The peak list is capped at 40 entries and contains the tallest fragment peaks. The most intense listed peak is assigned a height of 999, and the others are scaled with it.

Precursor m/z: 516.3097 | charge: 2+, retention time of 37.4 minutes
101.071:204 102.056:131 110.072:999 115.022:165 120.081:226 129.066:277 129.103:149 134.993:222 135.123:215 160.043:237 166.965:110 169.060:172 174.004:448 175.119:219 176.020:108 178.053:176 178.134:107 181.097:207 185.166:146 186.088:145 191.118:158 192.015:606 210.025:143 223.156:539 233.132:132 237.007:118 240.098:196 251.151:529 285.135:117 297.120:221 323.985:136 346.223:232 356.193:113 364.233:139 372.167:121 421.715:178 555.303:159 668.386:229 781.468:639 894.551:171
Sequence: HLLIHSGVR
Assignment confidence: very strong, 99%
Mods: none
Precursor error: +1.2 ppm
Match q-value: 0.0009
From protein: Zinc finger and BTB domain containing 10 (Zbtb10, E9Q8X5)
Location: 732-740
Neutral mass: 1030.605 Da
Ion assignments: y(1) (175.119); y(5) (555.303); y(6) (668.386); y(7) (781.468); y(8) (894.551); b(2) (251.151); b(3) (364.233); b(3)-H2O (346.223); a(2) (223.156); imm(H) (110.072)

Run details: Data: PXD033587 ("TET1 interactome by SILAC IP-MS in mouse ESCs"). In terms of species, the sample is from Mus musculus. Recorded for this sample: material: embryonic stem cells; silac mix: Tet1 FLAG IP (light) vs empty vector IP (heavy). The protease here was trypsin. The mass spectrometer used was LTQ Orbitrap Velos, with HCD as the fragmentation method.